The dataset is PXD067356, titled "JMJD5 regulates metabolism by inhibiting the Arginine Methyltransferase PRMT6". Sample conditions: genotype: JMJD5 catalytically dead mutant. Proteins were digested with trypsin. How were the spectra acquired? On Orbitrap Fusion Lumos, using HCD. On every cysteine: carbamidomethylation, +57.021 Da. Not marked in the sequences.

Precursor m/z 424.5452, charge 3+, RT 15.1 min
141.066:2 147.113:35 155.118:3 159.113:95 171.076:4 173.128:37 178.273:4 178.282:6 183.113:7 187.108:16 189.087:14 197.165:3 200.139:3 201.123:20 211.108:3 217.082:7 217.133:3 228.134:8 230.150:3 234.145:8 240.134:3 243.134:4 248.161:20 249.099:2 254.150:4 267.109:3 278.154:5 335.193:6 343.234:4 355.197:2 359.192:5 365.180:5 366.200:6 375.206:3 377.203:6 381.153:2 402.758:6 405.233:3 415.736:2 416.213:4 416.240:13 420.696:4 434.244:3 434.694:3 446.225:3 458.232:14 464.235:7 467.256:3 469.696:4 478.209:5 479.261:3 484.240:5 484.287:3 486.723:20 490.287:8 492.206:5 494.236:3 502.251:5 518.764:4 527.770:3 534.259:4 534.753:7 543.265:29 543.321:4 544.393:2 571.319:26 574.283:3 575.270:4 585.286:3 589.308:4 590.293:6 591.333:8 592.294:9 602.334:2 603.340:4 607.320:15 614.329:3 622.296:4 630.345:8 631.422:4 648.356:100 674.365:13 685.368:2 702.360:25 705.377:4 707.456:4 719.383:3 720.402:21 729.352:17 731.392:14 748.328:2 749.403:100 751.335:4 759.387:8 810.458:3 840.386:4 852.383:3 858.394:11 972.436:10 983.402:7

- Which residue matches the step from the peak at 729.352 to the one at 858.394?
  The distance between the peaks is 129.042, which fits the residue mass of glutamate (E), 129.043.

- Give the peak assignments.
  147.113	y1
234.145	y2
335.193	y3
464.235	y4
592.294	y5
729.352	y6
365.180	y6^2
858.394	y7
972.436	y8
486.723	y8^2
543.265	y9^2
187.108	b2
446.225	y4-18
574.283	y5-18
575.270	y5-17
840.386	y7-18
420.696	y7-18^2
478.209	y8-17^2
534.259	y9-18^2
534.753	y9-17^2
159.113	a2
381.153	int NEH
494.236	int LNEH

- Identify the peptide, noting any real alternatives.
  SVLNEHQETSK
Chance of being right: 99%
Not ruled out: none in contention
Probably co-isolated: KIQNFAK/2 at m/z 424.75, with y4 479.261, b4 484.287, y5 607.320, y6 720.402